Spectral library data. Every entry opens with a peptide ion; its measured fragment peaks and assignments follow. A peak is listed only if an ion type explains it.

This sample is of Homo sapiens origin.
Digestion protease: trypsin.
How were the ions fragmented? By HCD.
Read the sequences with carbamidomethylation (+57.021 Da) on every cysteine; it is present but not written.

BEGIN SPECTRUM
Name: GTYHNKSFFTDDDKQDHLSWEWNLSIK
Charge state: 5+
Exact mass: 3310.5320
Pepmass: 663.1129
102.0557 ... 65 immonium E, 110.0717 ... 440 immonium H, 120.0811 ... 634 immonium F, 129.1024 ... 379 y1-H2O, 130.0863 ... 177 y1-NH3, 131.0820 ... 97 a2, 136.0758 ... 308 immonium Y, 147.1131 ... 248 y1, 159.0787 ... 53 b2, 159.0917 ... 999 immonium W
173.1287 ... 102 internal LS-CO, 200.1378 ... 21 internal NL-CO, 201.1240 ... 64 internal LS, 207.1126 ... 96 internal SF-CO, 217.0808 ... 37 internal TD, 221.1288 ... 27 internal FT-CO, 228.1340 ... 93 internal NL, 235.1077 ... 32 internal SF, 246.1231 ... 74 internal SW-CO, 249.1239 ... 25 internal FT
251.1505 ... 31 internal HL, 252.1082 ... 39 internal HN, 260.1963 ... 94 y2, 273.1349 ... 31 internal YH-CO, 274.1180 ... 28 internal SW, 297.1569 ... 95 internal NLS-H2O, 301.1293 ... 212 internal YH, 304.1301 ... 24 b3-H2O, 315.1654 ... 23 internal NLS, 316.1296 ... 32 internal WE
347.2294 ... 228 y3, 372.2025 ... 24 y6-NH3 2+, 381.1495 ... 31 internal QDH, 385.6823 ... 25 b7-H2O 2+, 442.3011 ... 28 y4-H2O, 459.2119 ... 76 b8-H2O 2+, 460.3124 ... 166 y4, 468.2267 ... 23 b8 2+, 483.2245 ... 25 internal SFFT, 494.2338 ... 21 internal QDHL
541.7513 ... 20 b9 2+, 557.3266 ... 39 y5-NH3, 573.2426 ... 100 b5, 574.3542 ... 244 y5, 679.6315 ... 24 b17 3+, 701.3383 ... 82 b6, 707.3040 ... 28 b12 2+, 746.3293 ... 34 b19 3+, 760.4341 ... 230 y6, 871.4551 ... 25 y7-H2O
889.4680 ... 81 y7, 1162.5774 ... 37 y9
END SPECTRUM
Posterior probability: 0.99